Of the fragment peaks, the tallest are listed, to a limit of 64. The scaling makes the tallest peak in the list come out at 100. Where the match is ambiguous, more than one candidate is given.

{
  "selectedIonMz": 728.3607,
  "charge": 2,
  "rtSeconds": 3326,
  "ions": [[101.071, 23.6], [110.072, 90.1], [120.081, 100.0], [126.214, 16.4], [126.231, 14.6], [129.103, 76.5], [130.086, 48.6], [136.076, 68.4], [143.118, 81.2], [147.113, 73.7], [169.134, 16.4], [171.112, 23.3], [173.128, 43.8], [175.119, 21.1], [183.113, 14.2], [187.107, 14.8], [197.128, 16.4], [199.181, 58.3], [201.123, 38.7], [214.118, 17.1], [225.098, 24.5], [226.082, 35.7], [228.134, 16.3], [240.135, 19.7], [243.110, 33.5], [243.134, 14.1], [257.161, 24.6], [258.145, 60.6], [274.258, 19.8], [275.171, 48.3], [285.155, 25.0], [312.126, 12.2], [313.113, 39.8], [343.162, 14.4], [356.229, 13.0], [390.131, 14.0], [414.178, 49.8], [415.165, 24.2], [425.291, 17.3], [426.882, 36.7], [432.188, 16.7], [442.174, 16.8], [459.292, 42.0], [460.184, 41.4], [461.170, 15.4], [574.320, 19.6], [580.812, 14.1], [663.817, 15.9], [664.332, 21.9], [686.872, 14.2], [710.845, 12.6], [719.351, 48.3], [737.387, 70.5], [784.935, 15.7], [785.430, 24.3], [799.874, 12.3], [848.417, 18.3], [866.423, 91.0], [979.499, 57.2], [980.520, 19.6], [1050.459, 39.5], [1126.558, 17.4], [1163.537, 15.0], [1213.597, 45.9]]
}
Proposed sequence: QNSFLEYDAIQK
Assignment confidence: 0.99
PTMs: none; Elemental formula: C65H98N16O22; Backbone bonds with an ion: 10 of 11; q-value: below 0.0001; Source protein: E3 UFM1-protein ligase 1 homolog (Ufl1, Q9VI55); Organism: Drosophila melanogaster; Observed mass: 1454.707 Da; Residues the ladder does not order: A9-I10
Marked peaks:
immonium F: 120.081
y7: 866.423
y1-H2O: 129.103
y1: 147.113
y6: 737.387
immonium Y: 136.076
y2-NH3: 258.145
y8: 979.499
y1-NH3: 130.086
y2: 275.171
prec-H2O^2: 719.351
y10: 1213.597
y4: 459.292
b4-NH3: 460.184
b3-NH3: 313.113
b9-H2O: 1050.459
b2-NH3: 226.082
b2: 243.110
y2-H2O: 257.161
b2-H2O: 225.098
a1: 101.071
y11^2: 664.332
y5: 574.320
y7-H2O: 848.417
y9: 1126.558
b10-H2O: 1163.537
LE internal: 243.134
b3-H2O: 312.126

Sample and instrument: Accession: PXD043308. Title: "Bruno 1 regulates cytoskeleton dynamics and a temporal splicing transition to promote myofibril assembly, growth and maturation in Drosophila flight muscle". The sample was prepared from Drosophila melanogaster. Digestion was done with trypsin. The spectra come from Q Exactive HF, and fragmentation was by HCD.